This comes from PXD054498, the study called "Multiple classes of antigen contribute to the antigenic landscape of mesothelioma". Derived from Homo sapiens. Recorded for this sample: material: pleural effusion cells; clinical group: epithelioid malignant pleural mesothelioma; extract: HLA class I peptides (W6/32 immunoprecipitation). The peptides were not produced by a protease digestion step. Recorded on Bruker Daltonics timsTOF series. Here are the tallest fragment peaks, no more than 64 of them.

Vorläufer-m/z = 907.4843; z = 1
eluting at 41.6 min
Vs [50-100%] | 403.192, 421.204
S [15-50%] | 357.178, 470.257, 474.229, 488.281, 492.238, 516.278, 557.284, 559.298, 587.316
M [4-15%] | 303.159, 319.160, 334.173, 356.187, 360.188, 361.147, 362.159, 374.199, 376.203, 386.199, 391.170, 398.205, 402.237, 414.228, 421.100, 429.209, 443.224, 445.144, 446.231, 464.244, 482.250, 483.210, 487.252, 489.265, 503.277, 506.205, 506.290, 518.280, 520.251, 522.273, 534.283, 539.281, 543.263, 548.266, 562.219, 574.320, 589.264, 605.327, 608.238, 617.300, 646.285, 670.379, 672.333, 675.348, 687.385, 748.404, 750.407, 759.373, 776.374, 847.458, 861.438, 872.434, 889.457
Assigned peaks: 303.159 [y3], 374.199 [y4], 574.320 [y6], 687.385 [y7], 334.173 [b3], 421.204 [b4], 534.283 [b5], 605.327 [b6], 776.374 [b8], 356.187 [y4-H2O], 357.178 [y4-NH3], 470.257 [y5-NH3], 557.284 [y6-NH3], 670.379 [y7-NH3], 403.192 [b4-H2O], 516.278 [b5-H2O], 587.316 [b6-H2O], 759.373 [b8-NH3], 506.290 [a5], 889.457 [parent-H2O], 386.199 [internal-SIAN]
Proposed peptides:
  GYISIANGL | secure
Chemical formula: C41H66N10O13
Explained intensity: 52%
Backbone bonds with an ion: 6 of 8
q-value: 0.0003
Source protein: Cleavage stimulation factor subunit 1 (CSTF1, Q05048)
Position in protein: 26-34